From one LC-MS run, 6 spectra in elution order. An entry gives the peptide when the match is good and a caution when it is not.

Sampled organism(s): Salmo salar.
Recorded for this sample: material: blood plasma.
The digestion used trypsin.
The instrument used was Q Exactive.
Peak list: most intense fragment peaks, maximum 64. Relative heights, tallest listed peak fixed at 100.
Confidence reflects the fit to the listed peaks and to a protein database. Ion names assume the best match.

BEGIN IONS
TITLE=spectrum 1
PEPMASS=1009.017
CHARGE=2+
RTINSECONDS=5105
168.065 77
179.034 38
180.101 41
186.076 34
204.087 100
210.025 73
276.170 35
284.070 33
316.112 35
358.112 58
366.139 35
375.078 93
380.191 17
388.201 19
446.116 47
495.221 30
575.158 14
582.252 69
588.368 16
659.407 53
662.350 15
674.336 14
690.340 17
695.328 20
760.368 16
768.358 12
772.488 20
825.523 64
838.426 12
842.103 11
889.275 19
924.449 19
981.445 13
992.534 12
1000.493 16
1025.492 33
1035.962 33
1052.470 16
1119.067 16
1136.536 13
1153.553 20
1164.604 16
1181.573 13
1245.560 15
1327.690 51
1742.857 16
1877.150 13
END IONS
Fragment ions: 659.407 y6, 1327.690 y11, 276.170 b2, 772.488 y7, 690.340 b6, 588.368 y5, 1164.604 y10, 1000.493 prec-NH3(2+), 1245.560 b10, 662.350 a6
Interpretation: FKGEEVYNYDIATQLVK
Estimated probability: 90%
Alternative assignments: nothing close
Bond coverage: 6 of 16
Peptide ends: one end was not made by the enzyme

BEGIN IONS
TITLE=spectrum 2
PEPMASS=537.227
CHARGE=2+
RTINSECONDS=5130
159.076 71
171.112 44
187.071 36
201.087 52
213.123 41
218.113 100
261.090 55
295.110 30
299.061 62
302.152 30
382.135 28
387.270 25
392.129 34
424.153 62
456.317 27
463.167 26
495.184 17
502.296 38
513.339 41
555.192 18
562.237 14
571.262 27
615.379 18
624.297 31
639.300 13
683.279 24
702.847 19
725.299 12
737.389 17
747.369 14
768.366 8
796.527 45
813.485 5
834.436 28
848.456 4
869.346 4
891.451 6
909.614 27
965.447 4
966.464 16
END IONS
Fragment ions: 218.113 y2, 424.153 int. MEY, 201.087 y2-NH3, 171.112 b2, 392.129 int. MME, 302.152 b3, 463.167 int. AMME, 555.192 int. MMEY, 562.237 b5, 725.299 b6
Interpretation: VAMMEYMAQ
Estimated probability: 99%
Alternative assignments: nothing close
Bond coverage: 5 of 8
Peptide ends: one end was not made by the enzyme

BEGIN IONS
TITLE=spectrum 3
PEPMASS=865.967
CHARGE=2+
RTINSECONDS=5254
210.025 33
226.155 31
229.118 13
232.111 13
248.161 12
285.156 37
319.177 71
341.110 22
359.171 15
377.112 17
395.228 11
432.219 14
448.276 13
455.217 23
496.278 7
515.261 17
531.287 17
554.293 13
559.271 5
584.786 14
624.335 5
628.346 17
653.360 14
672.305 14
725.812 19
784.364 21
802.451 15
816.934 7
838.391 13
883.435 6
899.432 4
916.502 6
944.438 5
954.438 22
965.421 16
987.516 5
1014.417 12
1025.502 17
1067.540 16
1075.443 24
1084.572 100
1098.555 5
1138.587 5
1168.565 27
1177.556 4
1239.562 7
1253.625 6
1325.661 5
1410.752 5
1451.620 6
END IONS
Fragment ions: 1084.572 y11, 285.156 b3, 531.287 y5, 515.261 b5-H2O, 628.346 b6-H2O, 1067.540 y11-NH3, 432.219 b4, 554.293 int. PGSNVV, 987.516 y10
Interpretation: GVQFTIPGSNVVVNGNK isolated at M+1
Estimated probability: 90%
Alternative assignments: nothing close
Bond coverage: 5 of 16

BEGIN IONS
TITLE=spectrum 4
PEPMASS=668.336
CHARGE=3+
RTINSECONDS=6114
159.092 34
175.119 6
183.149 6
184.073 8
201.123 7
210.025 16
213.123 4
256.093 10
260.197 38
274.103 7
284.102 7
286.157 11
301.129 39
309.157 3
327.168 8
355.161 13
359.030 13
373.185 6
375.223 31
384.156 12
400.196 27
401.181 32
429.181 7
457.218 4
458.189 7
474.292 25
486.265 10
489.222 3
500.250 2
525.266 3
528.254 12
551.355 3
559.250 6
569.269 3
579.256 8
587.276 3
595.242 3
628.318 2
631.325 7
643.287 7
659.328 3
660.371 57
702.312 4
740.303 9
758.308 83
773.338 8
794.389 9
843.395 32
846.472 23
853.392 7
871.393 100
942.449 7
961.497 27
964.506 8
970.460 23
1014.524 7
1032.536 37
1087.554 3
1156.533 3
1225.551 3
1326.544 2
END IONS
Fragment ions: no assignments
Interpretation: unidentified

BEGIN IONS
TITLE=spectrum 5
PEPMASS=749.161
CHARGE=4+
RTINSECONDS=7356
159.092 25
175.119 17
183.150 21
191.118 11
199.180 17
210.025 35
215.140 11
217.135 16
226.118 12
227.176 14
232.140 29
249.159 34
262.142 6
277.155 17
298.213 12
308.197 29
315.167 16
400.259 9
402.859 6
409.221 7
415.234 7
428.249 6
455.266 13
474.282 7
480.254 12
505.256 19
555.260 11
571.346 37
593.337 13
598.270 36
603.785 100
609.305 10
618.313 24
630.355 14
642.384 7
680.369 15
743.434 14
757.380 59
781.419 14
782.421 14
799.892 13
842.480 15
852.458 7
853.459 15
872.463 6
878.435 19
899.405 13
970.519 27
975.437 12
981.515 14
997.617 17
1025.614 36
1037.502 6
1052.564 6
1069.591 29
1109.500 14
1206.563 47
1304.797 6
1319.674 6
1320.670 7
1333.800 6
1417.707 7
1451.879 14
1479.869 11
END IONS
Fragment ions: 603.785 y10(2+), 757.380 y13(2+), 1206.563 y10, 1025.614 b9, 598.270 y5, 249.159 a2, 232.140 y2, 308.197 int. PPL, 159.092 W immonium, 505.256 y13(3+), 277.155 b2, 175.119 y1, 997.617 a9, 1451.879 a13, 455.266 int. PPLF, 1479.869 b13, 215.140 int. IT, 555.260 y9(2+), 609.305 int. PPLWD, 402.859 y10(3+)
Interpretation: LYITPRPLAPPLFPPLPPLWDHNDGR isolated at M+1
Estimated probability: 90%
Alternative assignments: nothing close
Bond coverage: 8 of 25

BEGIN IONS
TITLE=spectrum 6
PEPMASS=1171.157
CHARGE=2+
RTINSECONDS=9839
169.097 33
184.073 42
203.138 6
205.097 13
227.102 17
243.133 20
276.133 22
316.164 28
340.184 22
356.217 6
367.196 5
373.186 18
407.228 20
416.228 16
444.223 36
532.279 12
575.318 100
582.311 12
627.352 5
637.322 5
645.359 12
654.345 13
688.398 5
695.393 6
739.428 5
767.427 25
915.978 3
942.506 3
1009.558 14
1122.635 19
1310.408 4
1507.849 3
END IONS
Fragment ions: 575.318 y6, 444.223 int. PAFGA, 316.164 int. PAF, 276.133 int. AFG, 340.184 int. EIP, 243.133 b2, 407.228 y4, 1122.635 b10, 373.186 int. PAFG, 1009.558 b9, 654.345 int. PEISLN, 645.359 int. PTSVFI, 582.311 b5, 203.138 y2, 356.217 b3, 695.393 b6, 688.398 y7
Interpretation: IEIPEISLNLPTSVFIPAFGAL
Estimated probability: 90%
Alternative assignments: nothing close
Bond coverage: 10 of 21
Peptide ends: one end was not made by the enzyme